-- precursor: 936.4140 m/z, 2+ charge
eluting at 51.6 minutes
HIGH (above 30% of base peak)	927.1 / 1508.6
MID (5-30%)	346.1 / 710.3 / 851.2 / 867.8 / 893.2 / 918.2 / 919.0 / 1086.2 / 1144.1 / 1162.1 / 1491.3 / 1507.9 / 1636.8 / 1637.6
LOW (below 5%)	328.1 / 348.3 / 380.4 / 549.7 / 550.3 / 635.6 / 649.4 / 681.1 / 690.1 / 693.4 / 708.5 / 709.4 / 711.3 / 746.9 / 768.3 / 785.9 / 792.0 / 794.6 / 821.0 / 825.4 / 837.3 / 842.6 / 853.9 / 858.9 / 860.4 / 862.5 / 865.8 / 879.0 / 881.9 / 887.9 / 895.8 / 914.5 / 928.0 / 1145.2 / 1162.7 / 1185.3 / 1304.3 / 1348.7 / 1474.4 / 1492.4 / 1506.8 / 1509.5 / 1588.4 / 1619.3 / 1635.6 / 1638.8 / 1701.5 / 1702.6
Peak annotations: y5 (550.3), y6 (710.3), y7 (825.4), y10 (1185.3), y12 (1508.6), y13 (1637.6), y14++ (867.8), y12-NH3 (1491.3), b3-H2O (346.1), b9-H2O (1144.1), b10-H2O (1304.3), b12-H2O (1474.4), b13-H2O (1588.4), b14-H2O++ (851.2), a7 (918.2), precursor-H2O++ (927.1), y6 isotope (711.3), b9-H2O isotope (1145.2), y12 isotope (1509.5), y13 isotope (1638.8)
Peptide call: HPEC(cam)YVC(cam)TDC(cam)GINLK(+6)
How sure: 99%
Molecular formula: C71[13C]6H120N22O26S3 | Calculated monoisotopic mass: 1870.8108 Da | Explained intensity: 71% | Bonds covered: 7 of 14 | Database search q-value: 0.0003 | Protein's organism: Mus musculus | Residues the ladder does not order: C4-Y5, V6-T8, G11-K15

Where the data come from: Sample source (organism): Mus musculus. Sample details: strain: TtT/GF; material: cultured cells; silac mix: vehicle (light) and TGFβ (heavy); fraction: fraction 6. For digestion, trypsin was used. Source instrument: LTQ Orbitrap. Expect fragment mass errors of up to 0.5 m/z.